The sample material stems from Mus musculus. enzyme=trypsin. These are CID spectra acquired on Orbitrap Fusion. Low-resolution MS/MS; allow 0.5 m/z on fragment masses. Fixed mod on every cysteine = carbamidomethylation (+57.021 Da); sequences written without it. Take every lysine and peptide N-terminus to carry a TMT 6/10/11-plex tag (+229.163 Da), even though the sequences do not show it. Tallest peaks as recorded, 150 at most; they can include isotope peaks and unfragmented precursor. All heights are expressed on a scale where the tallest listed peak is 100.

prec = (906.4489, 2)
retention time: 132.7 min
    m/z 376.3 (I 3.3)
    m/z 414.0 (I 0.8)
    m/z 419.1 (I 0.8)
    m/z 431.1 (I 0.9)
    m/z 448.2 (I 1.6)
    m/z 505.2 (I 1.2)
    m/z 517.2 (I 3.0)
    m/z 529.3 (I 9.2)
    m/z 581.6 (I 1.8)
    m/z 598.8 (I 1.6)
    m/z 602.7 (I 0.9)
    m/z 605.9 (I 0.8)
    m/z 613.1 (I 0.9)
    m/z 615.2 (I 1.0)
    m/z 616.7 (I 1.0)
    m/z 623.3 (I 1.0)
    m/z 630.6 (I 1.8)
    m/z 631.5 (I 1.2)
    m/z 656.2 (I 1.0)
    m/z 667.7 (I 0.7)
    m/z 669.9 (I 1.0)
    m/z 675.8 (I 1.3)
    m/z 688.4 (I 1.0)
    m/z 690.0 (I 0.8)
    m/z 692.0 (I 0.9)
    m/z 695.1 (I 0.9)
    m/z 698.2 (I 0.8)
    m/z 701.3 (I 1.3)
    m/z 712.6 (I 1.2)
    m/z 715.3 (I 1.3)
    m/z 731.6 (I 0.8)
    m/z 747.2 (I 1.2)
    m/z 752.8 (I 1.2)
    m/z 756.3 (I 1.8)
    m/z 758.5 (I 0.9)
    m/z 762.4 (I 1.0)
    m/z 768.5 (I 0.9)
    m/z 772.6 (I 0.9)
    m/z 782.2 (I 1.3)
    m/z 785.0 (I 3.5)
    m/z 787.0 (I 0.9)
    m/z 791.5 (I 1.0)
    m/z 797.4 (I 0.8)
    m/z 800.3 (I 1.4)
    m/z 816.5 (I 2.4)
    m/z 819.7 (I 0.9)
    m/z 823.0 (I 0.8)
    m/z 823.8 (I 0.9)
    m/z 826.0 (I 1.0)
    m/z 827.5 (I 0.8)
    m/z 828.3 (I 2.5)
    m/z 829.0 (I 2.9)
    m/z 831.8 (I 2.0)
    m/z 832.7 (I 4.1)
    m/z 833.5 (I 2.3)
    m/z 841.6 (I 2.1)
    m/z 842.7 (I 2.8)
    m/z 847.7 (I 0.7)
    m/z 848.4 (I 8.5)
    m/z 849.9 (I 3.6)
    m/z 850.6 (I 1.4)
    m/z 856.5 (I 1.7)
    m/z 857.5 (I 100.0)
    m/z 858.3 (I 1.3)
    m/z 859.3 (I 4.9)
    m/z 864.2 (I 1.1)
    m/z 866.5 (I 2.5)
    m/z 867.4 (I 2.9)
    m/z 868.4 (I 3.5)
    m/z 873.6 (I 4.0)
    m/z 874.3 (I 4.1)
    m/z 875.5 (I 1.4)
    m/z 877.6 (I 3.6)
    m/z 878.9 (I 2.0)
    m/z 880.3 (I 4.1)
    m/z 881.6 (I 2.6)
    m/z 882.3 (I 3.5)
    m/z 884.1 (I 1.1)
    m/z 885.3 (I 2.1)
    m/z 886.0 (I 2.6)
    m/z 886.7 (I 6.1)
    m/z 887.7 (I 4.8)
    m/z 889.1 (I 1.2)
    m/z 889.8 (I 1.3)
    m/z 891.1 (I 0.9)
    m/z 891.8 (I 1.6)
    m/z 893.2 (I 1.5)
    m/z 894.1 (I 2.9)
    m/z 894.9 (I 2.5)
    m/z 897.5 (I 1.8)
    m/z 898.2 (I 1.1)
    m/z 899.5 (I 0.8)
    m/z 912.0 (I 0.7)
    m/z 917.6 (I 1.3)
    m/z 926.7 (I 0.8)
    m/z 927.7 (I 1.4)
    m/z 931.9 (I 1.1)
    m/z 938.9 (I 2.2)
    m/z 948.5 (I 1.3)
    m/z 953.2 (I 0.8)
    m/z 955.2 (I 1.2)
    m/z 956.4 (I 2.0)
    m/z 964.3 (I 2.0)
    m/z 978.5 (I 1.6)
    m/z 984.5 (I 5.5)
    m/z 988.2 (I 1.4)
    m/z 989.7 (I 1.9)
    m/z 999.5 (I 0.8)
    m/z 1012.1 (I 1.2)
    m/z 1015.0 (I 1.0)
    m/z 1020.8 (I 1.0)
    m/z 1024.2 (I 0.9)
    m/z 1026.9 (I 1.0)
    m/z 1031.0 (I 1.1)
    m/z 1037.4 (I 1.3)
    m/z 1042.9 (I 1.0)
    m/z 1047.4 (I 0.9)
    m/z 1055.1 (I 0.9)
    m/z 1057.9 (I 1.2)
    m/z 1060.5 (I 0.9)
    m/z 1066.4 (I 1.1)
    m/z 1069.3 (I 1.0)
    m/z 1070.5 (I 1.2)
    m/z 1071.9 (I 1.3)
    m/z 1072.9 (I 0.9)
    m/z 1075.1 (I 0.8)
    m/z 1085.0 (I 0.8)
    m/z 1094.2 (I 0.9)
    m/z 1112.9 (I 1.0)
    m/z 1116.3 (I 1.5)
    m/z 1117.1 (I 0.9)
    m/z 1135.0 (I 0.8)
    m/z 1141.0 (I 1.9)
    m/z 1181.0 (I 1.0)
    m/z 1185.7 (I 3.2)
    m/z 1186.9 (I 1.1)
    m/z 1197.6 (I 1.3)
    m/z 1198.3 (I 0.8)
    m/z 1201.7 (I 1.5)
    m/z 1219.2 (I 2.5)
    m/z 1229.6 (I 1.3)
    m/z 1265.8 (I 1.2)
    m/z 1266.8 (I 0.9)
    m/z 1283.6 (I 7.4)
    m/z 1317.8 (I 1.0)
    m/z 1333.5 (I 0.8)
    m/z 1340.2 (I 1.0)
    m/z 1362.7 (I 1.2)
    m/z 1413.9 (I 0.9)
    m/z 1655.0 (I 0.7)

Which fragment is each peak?
- parent-H3PO4++, 857.5
- y5, 529.3
- b10, 1283.6
- b7-H3PO4, 886.7
- b7, 984.5
- y9-NH3, 882.3
- b10-H3PO4, 1185.7
- b3-H3PO4, 517.2
- y9-H2O, 881.6
- a6, 885.3
- b10-H3PO4 13C, 1186.9

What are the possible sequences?
AFS[+79.9663]IQGAPSDSGPLR [very likely]

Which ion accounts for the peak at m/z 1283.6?
mz=1283.6; ion=b10; description=the first 10 residues (AFSIQGAPSD), charge 1+

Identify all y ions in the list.
y5.

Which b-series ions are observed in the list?
b7 and b10.

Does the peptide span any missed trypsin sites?
None.